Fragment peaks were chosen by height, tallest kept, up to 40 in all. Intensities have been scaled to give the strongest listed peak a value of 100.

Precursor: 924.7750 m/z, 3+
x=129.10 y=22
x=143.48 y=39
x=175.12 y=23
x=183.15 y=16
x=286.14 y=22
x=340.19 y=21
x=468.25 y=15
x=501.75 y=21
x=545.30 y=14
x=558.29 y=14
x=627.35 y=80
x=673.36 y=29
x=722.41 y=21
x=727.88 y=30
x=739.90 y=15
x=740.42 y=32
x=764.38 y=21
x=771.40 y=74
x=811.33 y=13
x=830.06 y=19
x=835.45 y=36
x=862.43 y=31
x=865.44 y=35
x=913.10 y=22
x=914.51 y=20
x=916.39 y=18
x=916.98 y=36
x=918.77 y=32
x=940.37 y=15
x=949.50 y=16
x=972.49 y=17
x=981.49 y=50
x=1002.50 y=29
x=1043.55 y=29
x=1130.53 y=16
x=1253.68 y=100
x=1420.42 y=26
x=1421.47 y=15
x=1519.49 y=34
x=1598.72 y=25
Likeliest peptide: VGELNC[+47.9847]FEYKSPLEIHTIEDM[+15.9949]IK 0.85
Modifications: trioxidation on C6 and oxidation on M21
Chemical formula: C121H190N28O42S2
Observed mass: 2771.303 Da
Fragment annotation:
a2	129.10
b3	286.14
int(PLE)	340.19
y8²⁺	501.75
y9²⁺	558.29
y12²⁺	727.88
y6	764.38
y13²⁺	771.40
b7	811.33
y14²⁺	835.45
y7	865.44
y15²⁺	916.98
precursor-H2O³⁺	918.77
b8	940.37
y16-CH4SO²⁺	949.50
y16-H2O²⁺	972.49
y16²⁺	981.49
y8	1002.50
y18²⁺	1130.53

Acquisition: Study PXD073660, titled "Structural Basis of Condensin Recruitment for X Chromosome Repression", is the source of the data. Taxonomy: Caenorhabditis elegans. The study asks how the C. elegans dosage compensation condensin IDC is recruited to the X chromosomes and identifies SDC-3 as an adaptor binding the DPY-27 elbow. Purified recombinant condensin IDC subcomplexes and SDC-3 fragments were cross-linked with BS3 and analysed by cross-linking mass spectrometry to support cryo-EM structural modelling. Recorded for this sample: treatment: BS3 cross-linking; dose: 0.5 mM BS3; extract: in-gel trypsin digest of cross-linked bands. Enzyme: trypsin. Which instrument? Orbitrap Ascend.